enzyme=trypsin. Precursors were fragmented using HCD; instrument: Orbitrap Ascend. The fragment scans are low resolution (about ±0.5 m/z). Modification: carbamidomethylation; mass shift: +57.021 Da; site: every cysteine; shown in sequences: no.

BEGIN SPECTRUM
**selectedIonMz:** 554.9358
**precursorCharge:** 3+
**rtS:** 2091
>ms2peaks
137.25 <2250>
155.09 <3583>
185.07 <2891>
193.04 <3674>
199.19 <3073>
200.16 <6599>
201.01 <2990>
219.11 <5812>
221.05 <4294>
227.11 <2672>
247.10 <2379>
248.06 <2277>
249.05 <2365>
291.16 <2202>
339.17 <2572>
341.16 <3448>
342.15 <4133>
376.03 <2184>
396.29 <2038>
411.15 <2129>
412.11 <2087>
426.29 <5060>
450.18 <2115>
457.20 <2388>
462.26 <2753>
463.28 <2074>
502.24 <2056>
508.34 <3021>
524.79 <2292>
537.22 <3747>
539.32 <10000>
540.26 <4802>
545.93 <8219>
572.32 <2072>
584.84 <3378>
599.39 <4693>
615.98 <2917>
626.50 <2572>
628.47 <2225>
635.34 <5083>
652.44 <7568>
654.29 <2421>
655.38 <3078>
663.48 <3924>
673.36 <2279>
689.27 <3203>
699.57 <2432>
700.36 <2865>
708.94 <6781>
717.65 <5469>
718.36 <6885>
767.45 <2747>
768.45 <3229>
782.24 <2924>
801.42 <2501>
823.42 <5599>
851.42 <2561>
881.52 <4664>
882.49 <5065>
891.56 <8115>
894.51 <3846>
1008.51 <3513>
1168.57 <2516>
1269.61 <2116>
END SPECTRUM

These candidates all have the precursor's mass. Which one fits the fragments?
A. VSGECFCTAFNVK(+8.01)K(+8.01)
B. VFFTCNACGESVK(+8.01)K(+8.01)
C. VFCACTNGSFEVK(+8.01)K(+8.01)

VFFTCNACGESVK(+8.01)K(+8.01), choice B.

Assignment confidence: 99%
What each peak is:
* 155.09 = y(1)
* 219.11 = a(2)
* 247.10 = b(2)
* 291.16 = y(2)
* 584.84 = y(10)++
* 626.50 = y(11)-H2O++
* 628.47 = b(11)-H2O++
* 635.34 = y(11)++
* 655.38 = b(5)
* 663.48 = y(6)
* 708.94 = y(12)++
* 782.24 = y(13)++
* 823.42 = y(7)
* 894.51 = y(8)
* 1008.51 = y(9)
* 1168.57 = y(10)
* 1269.61 = y(11)